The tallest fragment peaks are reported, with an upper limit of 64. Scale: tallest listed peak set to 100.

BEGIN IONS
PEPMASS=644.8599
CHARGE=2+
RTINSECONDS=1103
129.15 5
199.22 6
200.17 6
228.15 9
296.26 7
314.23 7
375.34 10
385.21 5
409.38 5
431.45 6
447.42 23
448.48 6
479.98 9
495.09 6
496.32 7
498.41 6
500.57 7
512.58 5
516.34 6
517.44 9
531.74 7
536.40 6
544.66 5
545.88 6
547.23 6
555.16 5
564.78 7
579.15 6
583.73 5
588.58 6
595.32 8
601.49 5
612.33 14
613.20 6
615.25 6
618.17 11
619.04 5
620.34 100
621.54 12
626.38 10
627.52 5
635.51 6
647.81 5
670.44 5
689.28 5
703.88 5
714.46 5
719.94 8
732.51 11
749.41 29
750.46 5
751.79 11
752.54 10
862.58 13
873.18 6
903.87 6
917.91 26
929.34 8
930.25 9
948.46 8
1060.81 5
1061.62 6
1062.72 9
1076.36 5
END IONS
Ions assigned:
199.22 → a2
296.26 → b3-H2O
314.23 → b3
375.34 → y7^2+
409.38 → b4-H2O
498.41 → y4
512.58 → a5
555.16 → y5
588.58 → y11^2+
595.32 → y6-NH3
612.33 → y6
613.20 → y6 13C
732.51 → y7-NH3
749.41 → y7
750.46 → y7 13C
862.58 → y8
1062.72 → y10
Plausible peptides:
* LLSLIHGGGHER (prob. 99%)
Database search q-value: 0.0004
Protein: Cysteine desulfurase IscS (iscS, P57657)
Position in protein: 226-237
Stretches of unproven order: G9-R12

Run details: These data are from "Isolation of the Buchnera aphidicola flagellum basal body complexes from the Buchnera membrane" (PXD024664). Organism(s): Buchnera aphidicola str. APS (Acyrthosiphon pisum). Conditions of this sample: strain: APS (symbiont of Acyrthosiphon pisum); material: Buchnera cells isolated from pea aphids; host: Acyrthosiphon pisum line LSR1, 4th instar. The proteins had been digested by trypsin. MS/MS acquired on Orbitrap Fusion. The fragment scans are low resolution (about ±0.5 m/z).